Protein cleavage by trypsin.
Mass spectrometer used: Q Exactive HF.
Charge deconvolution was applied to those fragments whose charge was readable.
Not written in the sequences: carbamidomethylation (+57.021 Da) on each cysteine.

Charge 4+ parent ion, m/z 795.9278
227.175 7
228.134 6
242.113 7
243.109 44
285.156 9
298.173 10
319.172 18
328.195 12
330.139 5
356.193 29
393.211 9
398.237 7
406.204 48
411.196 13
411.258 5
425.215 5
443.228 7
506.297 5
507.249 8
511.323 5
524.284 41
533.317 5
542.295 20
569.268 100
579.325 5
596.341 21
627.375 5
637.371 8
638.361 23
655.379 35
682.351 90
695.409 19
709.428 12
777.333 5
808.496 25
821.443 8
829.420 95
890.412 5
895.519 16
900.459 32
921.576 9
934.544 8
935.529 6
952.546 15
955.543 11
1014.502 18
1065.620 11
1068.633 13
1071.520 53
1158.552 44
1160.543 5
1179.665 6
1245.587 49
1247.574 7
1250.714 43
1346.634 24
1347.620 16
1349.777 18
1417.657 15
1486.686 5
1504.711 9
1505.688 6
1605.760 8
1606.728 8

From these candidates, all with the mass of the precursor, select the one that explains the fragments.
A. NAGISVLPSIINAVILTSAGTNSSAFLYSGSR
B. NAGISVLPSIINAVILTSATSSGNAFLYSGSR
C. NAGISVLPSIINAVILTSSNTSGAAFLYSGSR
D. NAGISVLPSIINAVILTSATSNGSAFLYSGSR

Answer: B, NAGISVLPSIINAVILTSATSSGNAFLYSGSR.

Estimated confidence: 0.99
Assigned peaks: int. II (227.175) | int. IN (228.134) | b3 (243.109) | int. NAV (285.156) | y3 (319.172) | int. SGNA (330.139) | b4 (356.193) | int. INAV (398.237) | y4 (406.204) | int. LPSI (411.258) | b5-H2O (425.215) | b5 (443.228) | b6-H2O (524.284) | b6 (542.295) | y5 (569.268) | int. PSIINA (596.341) | b7-H2O (637.371) | b7 (655.379) | y6 (682.351) | b9-H2O (821.443) | y7 (829.420) | y8 (900.459) | b10-H2O (934.544) | b10-NH3 (935.529) | b10 (952.546) | y9 (1014.502) | b11 (1065.620) | y10 (1071.520) | y11 (1158.552) | b12 (1179.665) | y12 (1245.587) | b13 (1250.714) | y13 (1346.634) | b14 (1349.777) | y14 (1417.657) | y15-H2O (1486.686) | y15 (1504.711) | y16 (1605.760)